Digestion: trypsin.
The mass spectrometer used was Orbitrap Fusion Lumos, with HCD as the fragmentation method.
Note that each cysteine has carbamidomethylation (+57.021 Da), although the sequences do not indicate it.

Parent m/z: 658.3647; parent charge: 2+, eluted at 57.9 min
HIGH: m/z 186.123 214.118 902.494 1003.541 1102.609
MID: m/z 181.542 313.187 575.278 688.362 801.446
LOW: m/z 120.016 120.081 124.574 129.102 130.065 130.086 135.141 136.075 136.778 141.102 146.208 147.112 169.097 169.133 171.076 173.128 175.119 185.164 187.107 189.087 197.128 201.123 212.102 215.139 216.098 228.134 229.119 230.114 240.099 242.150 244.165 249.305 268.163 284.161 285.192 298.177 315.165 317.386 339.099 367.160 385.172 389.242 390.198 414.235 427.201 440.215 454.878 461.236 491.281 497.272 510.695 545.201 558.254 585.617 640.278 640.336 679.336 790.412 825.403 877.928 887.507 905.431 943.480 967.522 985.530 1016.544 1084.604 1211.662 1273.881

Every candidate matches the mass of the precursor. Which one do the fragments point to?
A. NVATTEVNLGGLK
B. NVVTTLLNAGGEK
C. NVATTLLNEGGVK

The answer is B, NVVTTLLNAGGEK.

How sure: confident, 99%
Fragment ions:
mz,ion
147.112,y(1)
390.198,y(4)
461.236,y(5)
575.278,y(6)
688.362,y(7)
801.446,y(8)
902.494,y(9)
1003.541,y(10)
1102.609,y(11)
214.118,b(2)
313.187,b(3)
414.235,b(4)
129.102,y(1)-H2O
130.086,y(1)-NH3
315.165,y(3)-H2O
558.254,y(6)-NH3
985.530,y(10)-H2O
1084.604,y(11)-H2O
497.272,b(5)-H2O
186.123,a(2)
285.192,a(3)
173.128,VT-CO internal
197.128,TL-H2O internal
201.123,VT internal
215.139,TL internal
228.134,LN internal